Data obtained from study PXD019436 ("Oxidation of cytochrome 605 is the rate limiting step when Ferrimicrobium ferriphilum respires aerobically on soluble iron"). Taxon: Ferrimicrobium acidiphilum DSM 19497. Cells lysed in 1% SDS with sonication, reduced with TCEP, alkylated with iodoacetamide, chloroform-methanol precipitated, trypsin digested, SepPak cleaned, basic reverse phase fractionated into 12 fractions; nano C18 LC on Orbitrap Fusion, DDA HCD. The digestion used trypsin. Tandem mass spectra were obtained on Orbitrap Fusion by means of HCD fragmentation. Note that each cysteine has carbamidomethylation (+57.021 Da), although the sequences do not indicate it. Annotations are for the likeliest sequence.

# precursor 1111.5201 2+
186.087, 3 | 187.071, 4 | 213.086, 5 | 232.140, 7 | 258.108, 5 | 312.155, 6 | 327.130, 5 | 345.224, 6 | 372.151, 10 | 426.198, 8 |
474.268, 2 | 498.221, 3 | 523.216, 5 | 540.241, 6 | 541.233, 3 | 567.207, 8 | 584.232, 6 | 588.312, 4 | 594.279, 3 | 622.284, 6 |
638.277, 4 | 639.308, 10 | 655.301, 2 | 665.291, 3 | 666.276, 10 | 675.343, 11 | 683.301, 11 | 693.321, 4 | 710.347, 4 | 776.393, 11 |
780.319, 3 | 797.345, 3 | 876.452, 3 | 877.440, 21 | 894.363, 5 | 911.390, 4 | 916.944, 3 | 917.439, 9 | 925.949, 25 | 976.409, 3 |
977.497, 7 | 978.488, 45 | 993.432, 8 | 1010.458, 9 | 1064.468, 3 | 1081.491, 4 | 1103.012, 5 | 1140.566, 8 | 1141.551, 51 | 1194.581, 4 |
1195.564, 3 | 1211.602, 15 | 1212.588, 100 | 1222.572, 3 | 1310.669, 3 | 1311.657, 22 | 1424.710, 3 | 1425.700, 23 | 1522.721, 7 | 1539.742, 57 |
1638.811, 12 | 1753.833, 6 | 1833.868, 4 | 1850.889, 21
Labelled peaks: y11 (1212.588), y14 (1539.742), y10 (1141.551), y9 (978.488), y17++ (925.949), y13 (1425.700), y12 (1311.657), y17 (1850.889), y8 (877.440), y15 (1638.811), b7 (683.301), y7 (776.393), y6 (675.343), internal PDVNNV (639.308), b7-NH3 (666.276), b4 (372.151), y17-NH3++ (917.439), b10 (1010.458), b10-NH3 (993.432), internal NPDV (426.198), b6-NH3 (567.207), y2 (232.140), y14-NH3 (1522.721), internal PDV (312.155), y3 (345.224), internal PDVNN (540.241), y16 (1753.833), b6 (584.232), internal PD (213.086), internal NPD (327.130), b3 (258.108), b9-NH3 (894.363), precursor-NH3++ (1103.012), b9 (911.390), b2 (187.071), y5 (588.312), y11-H2O (1194.581), b11 (1081.491), y17-NH3 (1833.868), b8-NH3 (780.319), b8 (797.345), b11-NH3 (1064.468), internal AN (186.087), y11-NH3 (1195.564), y17-H2O++ (916.944), b7-H2O (665.291), a7 (655.301), y4 (474.268)
Proposed peptide: ADANPDVNNVAYTTTSNQ(+0.98)LGR (95%)
Mods: deamidation on Q18
Calculated mass: 2221.0247 Da
Source protein: cytochrome-c oxidase (ctaC2, A0A0D8FR91)
Position in protein: 208-228
Taxon: Ferrimicrobium acidiphilum
Measured neutral mass: 2221.026 Da
Stretches of unproven order: A1-D2, G20-R21